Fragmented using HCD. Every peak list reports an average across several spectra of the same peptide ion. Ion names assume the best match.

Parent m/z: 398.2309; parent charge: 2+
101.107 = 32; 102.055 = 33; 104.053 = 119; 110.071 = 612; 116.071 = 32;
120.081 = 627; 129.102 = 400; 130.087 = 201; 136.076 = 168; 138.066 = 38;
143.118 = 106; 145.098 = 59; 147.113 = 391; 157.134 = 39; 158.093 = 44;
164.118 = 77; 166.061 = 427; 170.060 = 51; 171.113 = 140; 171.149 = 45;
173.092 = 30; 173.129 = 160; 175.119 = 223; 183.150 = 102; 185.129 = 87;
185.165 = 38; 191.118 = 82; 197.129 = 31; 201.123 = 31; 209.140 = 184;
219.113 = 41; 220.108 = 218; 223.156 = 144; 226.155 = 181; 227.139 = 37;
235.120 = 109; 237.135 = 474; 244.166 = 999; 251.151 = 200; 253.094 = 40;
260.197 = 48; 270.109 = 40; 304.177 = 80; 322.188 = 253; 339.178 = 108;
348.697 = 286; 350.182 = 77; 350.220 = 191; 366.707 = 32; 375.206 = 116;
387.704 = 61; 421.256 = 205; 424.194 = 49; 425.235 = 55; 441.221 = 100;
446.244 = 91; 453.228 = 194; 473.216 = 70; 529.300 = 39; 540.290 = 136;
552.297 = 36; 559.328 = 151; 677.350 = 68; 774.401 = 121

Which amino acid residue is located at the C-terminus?
Lysine, written K.

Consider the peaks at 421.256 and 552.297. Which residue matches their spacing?
Gap 131.041: methionine (M), residue mass 131.040.

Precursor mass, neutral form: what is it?
Multiplying (m/z − 1.00728) by 2 gives a neutral mass of 794.447 Da.

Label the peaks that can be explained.
147.11 (y1+), 244.17 (y2+), 375.21 (y3+), 446.24 (y4+), 559.33 (y5+), 348.70 (y6++), 237.14 (b2+), 350.22 (b3+), 421.26 (b4+), 552.30 (b5+), 129.10 (y1-H2O+), 130.09 (y1-NH3+), 226.16 (y2-H2O+), 227.14 (y2-NH3+), 209.14 (a2+), 157.13 (LA-CO internal), 185.13 (LA internal), 223.16 (HL-CO internal), 251.15 (HL internal), 322.19 (HLA internal), 453.23 (HLAM internal), 101.11 (immonium K), 104.05 (immonium M), 110.07 (immonium H)

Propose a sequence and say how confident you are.
1) VHLAMPK (prob. 0.99)